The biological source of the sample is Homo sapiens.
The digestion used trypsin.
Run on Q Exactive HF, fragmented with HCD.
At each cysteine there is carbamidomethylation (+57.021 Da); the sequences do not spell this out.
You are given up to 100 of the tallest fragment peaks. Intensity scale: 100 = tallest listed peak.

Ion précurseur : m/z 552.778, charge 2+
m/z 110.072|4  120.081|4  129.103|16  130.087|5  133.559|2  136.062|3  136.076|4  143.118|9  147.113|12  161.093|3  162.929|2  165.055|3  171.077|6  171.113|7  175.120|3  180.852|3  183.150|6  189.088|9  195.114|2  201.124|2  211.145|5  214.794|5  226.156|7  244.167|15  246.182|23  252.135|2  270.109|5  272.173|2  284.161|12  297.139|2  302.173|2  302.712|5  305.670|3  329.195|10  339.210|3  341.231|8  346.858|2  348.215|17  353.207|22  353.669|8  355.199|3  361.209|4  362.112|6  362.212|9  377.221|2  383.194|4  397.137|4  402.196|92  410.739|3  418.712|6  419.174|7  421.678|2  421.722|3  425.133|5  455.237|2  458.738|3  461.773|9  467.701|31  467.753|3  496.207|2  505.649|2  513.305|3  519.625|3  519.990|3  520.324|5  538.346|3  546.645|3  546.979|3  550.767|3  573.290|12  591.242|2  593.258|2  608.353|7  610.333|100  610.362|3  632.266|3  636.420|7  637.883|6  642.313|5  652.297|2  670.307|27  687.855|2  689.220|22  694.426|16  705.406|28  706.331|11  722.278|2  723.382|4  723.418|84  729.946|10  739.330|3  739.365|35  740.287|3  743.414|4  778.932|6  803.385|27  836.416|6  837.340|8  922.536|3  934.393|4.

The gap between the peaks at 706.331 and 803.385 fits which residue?
For a gap of 97.054, the match is proline (P), with residue mass 97.053.

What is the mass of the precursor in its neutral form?
First m/z − 1.00728, then × 2: 1103.541 Da.

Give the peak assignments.
161.09: a2
171.08: b2-H2O
175.12: y1
189.09: b2
284.16: b3-H2O
302.17: b3
329.20: y3
353.21: y7-H3PO4^2
353.67: y6^2
402.20: y7^2
458.74: y8^2
608.35: y6-H3PO4
705.41: y7-H3PO4
706.33: y6
803.39: y7

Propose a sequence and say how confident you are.
TSLPPIS[Phospho]PGR - 95%

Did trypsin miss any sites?
No site was missed.

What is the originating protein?
Disks large homolog 2 (DLG2, Q15700), residues 317 to 326.

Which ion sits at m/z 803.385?
The ion at m/z 803.385 is y7, corresponding to the last 7 residues (PPISPGR), charge 1+.

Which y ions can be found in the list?
y1, y3, y6, y7 and y8.